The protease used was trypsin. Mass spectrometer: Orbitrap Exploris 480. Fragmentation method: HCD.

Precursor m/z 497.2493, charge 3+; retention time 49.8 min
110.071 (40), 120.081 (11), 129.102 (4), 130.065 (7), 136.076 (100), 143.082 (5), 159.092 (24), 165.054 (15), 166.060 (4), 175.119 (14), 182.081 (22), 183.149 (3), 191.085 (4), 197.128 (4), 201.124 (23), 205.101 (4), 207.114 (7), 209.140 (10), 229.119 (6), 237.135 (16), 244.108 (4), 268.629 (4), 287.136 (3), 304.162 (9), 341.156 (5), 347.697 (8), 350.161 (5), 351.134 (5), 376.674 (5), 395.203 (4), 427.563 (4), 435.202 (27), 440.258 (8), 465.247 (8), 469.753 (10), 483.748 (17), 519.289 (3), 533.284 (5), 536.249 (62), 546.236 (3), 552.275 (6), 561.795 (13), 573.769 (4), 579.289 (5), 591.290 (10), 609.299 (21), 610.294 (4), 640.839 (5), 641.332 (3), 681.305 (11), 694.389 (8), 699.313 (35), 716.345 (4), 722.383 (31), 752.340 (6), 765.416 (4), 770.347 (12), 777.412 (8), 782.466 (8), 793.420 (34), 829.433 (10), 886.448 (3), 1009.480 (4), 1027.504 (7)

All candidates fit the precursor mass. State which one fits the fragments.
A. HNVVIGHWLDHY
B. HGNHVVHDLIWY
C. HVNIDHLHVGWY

C, that is, HVNIDHLHVGWY.

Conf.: 0.99
Matched peaks: 110.071 (Imm-H) | 136.076 (Imm-Y) | 159.092 (Imm-W) | 182.081 (y1) | 209.140 (a2) | 237.135 (b2) | 350.161 (b6-NH3^2) | 483.748 (b8^2) | 533.284 (b9^2) | 561.795 (b10^2) | 579.289 (b5) | 716.345 (b6) | 829.433 (b7)